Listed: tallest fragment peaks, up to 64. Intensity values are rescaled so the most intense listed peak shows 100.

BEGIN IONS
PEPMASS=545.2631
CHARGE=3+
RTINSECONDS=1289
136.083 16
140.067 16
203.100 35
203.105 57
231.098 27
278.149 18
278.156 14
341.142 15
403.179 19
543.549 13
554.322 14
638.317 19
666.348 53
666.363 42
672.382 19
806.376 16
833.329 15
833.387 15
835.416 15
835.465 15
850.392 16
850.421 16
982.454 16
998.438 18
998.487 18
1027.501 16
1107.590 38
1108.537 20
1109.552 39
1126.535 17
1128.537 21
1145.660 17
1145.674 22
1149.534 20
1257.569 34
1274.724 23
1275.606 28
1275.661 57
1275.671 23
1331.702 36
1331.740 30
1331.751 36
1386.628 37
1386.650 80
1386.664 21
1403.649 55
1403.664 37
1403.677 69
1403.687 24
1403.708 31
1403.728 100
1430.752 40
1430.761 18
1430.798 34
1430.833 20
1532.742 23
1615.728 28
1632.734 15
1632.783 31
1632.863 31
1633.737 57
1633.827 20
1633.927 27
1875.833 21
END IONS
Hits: {"TEQFTAMRDLYMK": "99%"}
Mods: none
Molecular formula: C71H112N18O22S2
Mass error: +2.1 ppm
Matched intensity: 24%
Residues the ladder does not order: A6-D9, L10-Y11, M12-K13
What each peak is: {"203.105": "a(2)+", "231.098": "b(2)+", "278.156": "y(2)+", "341.142": "b(3)-H2O+", "403.179": "MRD internal", "554.322": "y(4)+", "638.317": "y(10)++", "1027.501": "y(8)+", "1128.537": "y(9)+", "1257.569": "y(10)-H2O+", "1275.606": "y(10)+", "1386.650": "y(11)-NH3+", "1403.677": "y(11)+", "1532.742": "y(12)+"}

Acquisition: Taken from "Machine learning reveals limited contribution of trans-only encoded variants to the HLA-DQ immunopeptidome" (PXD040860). Species: Homo sapiens. Recorded for this sample: run type: fraction series; strain: IHW09063; material: HLA-homozygous B lymphoblastoid cells; medium: RPMI with 15% fetal bovine serum and sodium pyruvate; extract: HLA-DQ-bound peptides (SPVL3 antibody affinity eluate); fraction: RP-HPLC fraction 21. Sample preparation did not include digestion with a protease. Data acquired on TripleTOF 5600.